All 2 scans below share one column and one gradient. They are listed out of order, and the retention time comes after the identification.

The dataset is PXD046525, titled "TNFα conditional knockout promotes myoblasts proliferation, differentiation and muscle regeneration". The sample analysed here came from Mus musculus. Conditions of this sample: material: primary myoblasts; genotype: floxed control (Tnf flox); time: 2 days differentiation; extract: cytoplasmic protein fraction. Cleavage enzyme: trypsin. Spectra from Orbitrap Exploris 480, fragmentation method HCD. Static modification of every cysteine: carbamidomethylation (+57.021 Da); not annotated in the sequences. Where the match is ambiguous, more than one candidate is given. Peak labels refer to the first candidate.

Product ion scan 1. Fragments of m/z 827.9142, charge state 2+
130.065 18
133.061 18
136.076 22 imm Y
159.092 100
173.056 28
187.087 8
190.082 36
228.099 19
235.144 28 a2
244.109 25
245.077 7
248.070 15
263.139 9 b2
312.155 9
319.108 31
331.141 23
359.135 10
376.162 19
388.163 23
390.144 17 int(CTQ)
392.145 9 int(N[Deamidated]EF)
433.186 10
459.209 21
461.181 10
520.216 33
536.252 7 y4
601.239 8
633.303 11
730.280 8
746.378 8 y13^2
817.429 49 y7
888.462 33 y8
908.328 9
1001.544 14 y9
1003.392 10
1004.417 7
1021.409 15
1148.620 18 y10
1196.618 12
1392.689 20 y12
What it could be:
- YVN[Deamidated]EFLAPALCTQK (0.98)
Retention time: 65.1 min

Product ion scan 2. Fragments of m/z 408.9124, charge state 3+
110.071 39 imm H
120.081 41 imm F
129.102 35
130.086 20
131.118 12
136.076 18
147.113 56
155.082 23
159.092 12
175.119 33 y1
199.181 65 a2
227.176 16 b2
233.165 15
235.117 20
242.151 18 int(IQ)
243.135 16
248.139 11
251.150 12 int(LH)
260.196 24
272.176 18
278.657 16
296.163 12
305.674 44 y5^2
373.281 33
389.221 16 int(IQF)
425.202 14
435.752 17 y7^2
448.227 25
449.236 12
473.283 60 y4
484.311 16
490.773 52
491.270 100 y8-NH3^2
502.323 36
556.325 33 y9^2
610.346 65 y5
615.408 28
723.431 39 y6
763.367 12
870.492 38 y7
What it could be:
- IIQFLHGQLR (0.99)
Retention time: 48.5 min